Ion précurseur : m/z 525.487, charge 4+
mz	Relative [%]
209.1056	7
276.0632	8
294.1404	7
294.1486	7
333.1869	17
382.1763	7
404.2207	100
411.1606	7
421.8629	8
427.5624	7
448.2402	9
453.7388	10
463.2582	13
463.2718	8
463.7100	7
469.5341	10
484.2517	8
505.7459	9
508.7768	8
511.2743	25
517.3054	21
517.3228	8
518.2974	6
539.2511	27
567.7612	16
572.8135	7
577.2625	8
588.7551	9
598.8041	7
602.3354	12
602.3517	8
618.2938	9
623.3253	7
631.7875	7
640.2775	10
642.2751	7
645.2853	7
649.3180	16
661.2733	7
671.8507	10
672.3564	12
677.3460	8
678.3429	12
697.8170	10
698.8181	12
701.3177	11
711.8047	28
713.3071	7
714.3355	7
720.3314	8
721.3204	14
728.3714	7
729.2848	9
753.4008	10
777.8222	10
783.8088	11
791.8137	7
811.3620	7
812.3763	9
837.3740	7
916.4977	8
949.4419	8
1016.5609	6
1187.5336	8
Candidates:
1. AHHGVFYHQGQC[+57.0215]C[+57.0215]IAASR, probability 99%
Modified residues: carbamidomethylation on C12 and carbamidomethylation on C13
Formula: C89H131N31O25S2
Calculated monoisotopic mass: 2097.9374 Da
Intensity explained: 39%
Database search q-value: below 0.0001
From protein: Aldehyde dehydrogenase 1A1 (ALDH1A1, P00352)
Protein's organism: Homo sapiens
Measured neutral mass: 2097.919 Da
Stretches of unproven order: A1-H2, H3-F6, A16-S17
Peaks accounted for: 209.11: b(2)+, 333.19: y(3)+, 404.22: y(4)+, 517.31: y(5)+, 539.25: b(9)++, 567.76: b(10)++, 631.79: b(11)++, 642.28: b(17)+++, 649.32: b(6)+, 677.35: y(6)+, 711.80: b(12)++, 791.81: b(13)++, 812.38: b(7)+, 837.37: y(7)+, 949.44: b(8)+

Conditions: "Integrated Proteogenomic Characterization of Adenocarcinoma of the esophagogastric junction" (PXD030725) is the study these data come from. The sample material stems from Homo sapiens. Digestion was done with trypsin. Instrument = autoflex.